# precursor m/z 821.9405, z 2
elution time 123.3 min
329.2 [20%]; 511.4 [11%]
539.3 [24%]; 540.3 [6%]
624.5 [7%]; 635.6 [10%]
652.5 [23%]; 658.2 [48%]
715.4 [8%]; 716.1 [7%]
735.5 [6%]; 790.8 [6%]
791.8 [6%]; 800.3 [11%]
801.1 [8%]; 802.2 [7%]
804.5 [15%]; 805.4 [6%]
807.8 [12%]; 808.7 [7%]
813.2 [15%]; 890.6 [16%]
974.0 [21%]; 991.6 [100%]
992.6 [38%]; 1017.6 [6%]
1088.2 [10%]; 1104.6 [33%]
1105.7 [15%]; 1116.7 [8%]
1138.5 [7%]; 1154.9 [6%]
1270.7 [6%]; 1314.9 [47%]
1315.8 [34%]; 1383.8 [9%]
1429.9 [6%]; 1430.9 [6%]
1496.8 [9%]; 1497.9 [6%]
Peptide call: (cam)-VGDPLITC(cam)DLELIK
Probability correct: 0.70
Runners-up: -
Assigned peaks:
m/z 329.2: b3
m/z 511.4: a5
m/z 539.3: b5
m/z 540.3: b5 iso1
m/z 624.5: a6
m/z 652.5: b6
m/z 658.2: y11++
m/z 715.4: y12++
m/z 735.5: b7-H2O
m/z 813.2: prec-H2O++
m/z 890.6: y7
m/z 991.6: y8
m/z 992.6: y8 iso1
m/z 1104.6: y9
m/z 1105.7: y9 iso1
m/z 1270.7: b11
m/z 1314.9: y11
m/z 1315.8: y11 iso1
m/z 1383.8: b12
m/z 1429.9: y12
m/z 1430.9: y12 iso1
m/z 1496.8: b13
m/z 1497.9: b13 iso1

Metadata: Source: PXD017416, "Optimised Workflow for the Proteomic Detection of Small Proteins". The sample was obtained from Bacillus subtilis subsp. subtilis str. 168. Sample conditions: strain: 168 trp+; material: cells; extract: Lys-C digest; method: LTQ Orbitrap Elite, CID. MS/MS fragmentation: CID. Fragments were measured at unit resolution, so match them within 0.5 m/z.